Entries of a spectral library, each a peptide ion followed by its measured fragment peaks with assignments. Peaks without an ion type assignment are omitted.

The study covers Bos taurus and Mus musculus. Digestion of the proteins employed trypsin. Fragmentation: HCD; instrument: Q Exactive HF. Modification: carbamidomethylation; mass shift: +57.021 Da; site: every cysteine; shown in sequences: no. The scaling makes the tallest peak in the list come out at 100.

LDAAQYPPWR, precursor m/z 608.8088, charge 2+
84.0448 6 immonium Q-NH3
86.0968 47 immonium L/I
101.0714 18 immonium Q
136.0757 9 immonium Y
143.0813 10 AA internal
175.1190 19 y1+
187.0704 6 DA internal
200.1027 11 AQ internal
201.1236 19 a2+
229.1180 59 b2+
258.1081 10 DAA internal
271.1388 8 AAQ internal
300.1554 37 b3+
371.1914 9 b4+
386.1649 5 DAAQ internal
441.2244 5 y3-NH3+
458.2491 13 y3+
538.2778 18 y4-NH3+
555.3035 100 y4+
701.3339 5 y5-NH3+
718.3653 52 y5+
829.4033 12 y6-NH3+
846.4251 28 y6+
917.4606 19 y7+
988.4916 12 y8+
1103.5193 8 y9+
Match probability: 0.99